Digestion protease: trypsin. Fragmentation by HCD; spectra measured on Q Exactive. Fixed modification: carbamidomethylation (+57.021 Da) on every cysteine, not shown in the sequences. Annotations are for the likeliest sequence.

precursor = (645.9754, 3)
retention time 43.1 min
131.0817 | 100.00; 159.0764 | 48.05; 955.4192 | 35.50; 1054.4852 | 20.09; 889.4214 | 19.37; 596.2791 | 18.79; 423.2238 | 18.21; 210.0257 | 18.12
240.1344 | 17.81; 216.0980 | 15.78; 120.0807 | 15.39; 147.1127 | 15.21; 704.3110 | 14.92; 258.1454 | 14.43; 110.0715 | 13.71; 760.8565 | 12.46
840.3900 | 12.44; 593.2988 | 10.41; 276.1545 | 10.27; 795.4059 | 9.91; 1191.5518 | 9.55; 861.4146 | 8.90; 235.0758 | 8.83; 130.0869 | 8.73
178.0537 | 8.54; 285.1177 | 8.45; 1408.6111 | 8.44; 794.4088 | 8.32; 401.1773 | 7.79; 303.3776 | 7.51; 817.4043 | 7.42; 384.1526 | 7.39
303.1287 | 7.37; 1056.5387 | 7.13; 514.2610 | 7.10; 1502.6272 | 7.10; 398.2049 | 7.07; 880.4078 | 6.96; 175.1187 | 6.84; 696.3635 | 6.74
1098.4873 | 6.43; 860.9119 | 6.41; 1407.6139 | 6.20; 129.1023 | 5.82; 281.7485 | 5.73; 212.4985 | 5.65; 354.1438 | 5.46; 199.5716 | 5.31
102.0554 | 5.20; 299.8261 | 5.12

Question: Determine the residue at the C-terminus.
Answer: It is lysine (K).

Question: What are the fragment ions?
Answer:
| m/z | ion |
|---|---|
| 147.1127 | y_1 +K |
| 276.1545 | y_2 +E |
| 423.2238 | y_3 +F |
| 840.3900 | y_7 |
| 955.4192 | y_8 +N(deam) |
| 1054.4852 | y_9 +V |
| 1191.5518 | y_10 +H |
| 596.2791 | y_10^2 |
| 1407.6139 | y_12 +SE |
| 704.3110 | y_12^2 |
| 760.8565 | y_13^2 +I |
| 817.4043 | y_14^2 +L |
| 860.9119 | y_15^2 +S |
| 889.4214 | y_16^2 +G |
| 159.0764 | b_2 +SA |
| 216.0980 | b_3 +G |
| 303.1287 | b_4 +S |
| 129.1023 | y_1-H2O |
| 130.0869 | y_1-NH3 |
| 258.1454 | y_2-H2O |
| 880.4078 | y_16-H2O^2 |
| 285.1177 | b_4-H2O |
| 398.2049 | b_5-H2O |
| 131.0817 | a_2 |
| 354.1438 | int(SEH) |
| 102.0554 | imm. E |
| 110.0715 | imm. H |
| 120.0807 | imm. F |
| 861.4146 | y_15^2 iso1 |
| 1408.6111 | y_12 iso1 |

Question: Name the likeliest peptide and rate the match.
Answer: SAGSLISEHVN(deam)GCTVFEK
How sure: 99%

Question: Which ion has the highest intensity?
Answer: That's a_2 at m/z 131.0817, in other words the first 2 residues (SA), charge 1+, minus CO.

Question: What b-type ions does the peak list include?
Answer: b2, b3 and b4.

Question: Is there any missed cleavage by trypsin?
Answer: It has none.

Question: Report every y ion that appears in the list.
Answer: y1, y2, y3, y7, y8, y9, y10, y12, y13, y14, y15 and y16.